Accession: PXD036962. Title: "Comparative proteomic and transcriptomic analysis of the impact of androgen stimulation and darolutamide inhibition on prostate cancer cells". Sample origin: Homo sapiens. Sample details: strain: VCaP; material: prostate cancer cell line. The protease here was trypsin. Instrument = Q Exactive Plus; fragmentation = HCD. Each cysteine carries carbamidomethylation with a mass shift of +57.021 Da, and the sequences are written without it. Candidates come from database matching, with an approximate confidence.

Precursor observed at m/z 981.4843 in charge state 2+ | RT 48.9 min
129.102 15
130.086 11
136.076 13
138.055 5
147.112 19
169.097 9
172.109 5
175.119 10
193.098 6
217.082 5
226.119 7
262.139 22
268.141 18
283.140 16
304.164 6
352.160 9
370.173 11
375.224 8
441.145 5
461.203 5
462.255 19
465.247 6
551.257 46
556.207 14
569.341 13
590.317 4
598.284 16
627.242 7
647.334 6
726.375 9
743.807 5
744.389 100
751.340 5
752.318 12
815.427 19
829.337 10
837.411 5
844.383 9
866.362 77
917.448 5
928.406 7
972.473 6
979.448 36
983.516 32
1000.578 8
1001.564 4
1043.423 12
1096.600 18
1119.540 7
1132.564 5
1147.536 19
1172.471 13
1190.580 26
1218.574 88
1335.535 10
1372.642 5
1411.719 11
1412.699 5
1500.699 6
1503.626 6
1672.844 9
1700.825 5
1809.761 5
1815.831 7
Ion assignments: 147.112 -> y1; 262.139 -> y2; 375.224 -> y3; 462.255 -> y4; 590.317 -> y5; 647.334 -> y6; 744.389 -> y7; 815.427 -> y8; 983.516 -> y10; 1096.600 -> y11; 1411.719 -> y14; 268.141 -> b2; 551.257 -> b5; 751.340 -> b7; 866.362 -> b8; 979.448 -> b9; 1147.536 -> b11; 1218.574 -> b12; 1372.642 -> b14; 1500.699 -> b15; 1700.825 -> b17; 129.102 -> y1-18; 130.086 -> y1-17; 726.375 -> y7-18; 917.448 -> y18-17^2; 1119.540 -> a11; 1190.580 -> a12; 972.473 -> precursor-18^2; 169.097 -> int PA; 226.119 -> int APG; 283.140 -> int PGQ; 370.173 -> int PGQS; 598.284 -> int PGQSID
Candidates:
* [Gln->pyro-Glu]-QRPADAEDLPAAPGQSIDK, 99%
PTMs: cyclisation to pyroglutamate on the N-terminus; Elemental formula: C83H132N24O31; Monoisotopic mass: 1960.9490 Da; Mass error: +2.6 ppm; Explained intensity: 74%; Bonds covered: 13 of 18; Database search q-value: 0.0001; Protein match: eEF1A lysine and N-terminal methyltransferase (METTL13, Q8N6R0); Protein positions: 448-466; Protein's organism: Homo sapiens; Observed mass: 1960.954 Da